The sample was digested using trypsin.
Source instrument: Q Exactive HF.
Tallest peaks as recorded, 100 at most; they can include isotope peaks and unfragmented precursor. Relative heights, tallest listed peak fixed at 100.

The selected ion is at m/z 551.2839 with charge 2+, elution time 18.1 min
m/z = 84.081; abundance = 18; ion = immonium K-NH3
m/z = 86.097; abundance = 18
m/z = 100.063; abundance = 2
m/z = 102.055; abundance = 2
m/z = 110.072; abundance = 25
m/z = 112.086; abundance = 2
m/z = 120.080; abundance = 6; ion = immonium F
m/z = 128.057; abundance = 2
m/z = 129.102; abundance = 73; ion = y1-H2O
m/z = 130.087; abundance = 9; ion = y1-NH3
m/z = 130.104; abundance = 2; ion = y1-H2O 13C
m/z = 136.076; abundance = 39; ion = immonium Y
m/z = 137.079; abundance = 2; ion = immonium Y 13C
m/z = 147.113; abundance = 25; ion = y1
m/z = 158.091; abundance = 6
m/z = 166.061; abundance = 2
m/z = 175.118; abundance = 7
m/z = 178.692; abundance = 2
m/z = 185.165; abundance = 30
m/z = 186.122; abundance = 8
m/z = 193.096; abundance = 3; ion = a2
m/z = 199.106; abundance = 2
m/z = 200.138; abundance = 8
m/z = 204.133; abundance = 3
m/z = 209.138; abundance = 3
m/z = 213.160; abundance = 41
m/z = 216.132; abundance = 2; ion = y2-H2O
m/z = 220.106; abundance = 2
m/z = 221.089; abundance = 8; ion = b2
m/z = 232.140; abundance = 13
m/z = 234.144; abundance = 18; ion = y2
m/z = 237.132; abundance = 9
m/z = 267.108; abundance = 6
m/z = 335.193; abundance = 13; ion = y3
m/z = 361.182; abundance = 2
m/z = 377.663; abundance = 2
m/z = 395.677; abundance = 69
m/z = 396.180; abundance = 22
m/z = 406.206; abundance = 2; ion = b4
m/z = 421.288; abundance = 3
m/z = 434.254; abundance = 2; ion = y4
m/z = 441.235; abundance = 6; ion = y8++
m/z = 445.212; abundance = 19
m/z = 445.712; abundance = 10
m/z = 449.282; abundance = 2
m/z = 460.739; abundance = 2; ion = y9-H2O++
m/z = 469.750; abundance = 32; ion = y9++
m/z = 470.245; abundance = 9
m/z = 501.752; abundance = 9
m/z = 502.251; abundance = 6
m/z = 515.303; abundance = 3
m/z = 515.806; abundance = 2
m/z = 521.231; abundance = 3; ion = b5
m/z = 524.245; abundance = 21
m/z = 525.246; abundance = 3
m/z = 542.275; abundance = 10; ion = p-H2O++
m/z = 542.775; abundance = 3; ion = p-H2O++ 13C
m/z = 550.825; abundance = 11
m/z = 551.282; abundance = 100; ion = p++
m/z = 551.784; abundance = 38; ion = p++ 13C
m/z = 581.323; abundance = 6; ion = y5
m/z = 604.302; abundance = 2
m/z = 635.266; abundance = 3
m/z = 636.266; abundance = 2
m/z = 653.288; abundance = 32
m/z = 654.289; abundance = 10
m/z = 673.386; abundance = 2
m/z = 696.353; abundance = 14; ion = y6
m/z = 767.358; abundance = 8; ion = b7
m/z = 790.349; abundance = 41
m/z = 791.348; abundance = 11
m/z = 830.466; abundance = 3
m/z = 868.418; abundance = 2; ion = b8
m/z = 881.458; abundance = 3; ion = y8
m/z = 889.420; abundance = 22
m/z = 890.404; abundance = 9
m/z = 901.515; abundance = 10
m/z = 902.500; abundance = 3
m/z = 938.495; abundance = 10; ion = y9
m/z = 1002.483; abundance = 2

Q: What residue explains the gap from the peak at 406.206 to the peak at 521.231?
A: Observed 115.025, residue mass 115.027, matched to aspartate (D).

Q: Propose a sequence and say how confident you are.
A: {"YGGKDFVTSK": 0.99}

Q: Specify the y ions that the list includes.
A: y1, y2, y3, y4, y5, y6, y8 and y9.

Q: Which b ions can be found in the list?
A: b2, b4, b5, b7 and b8.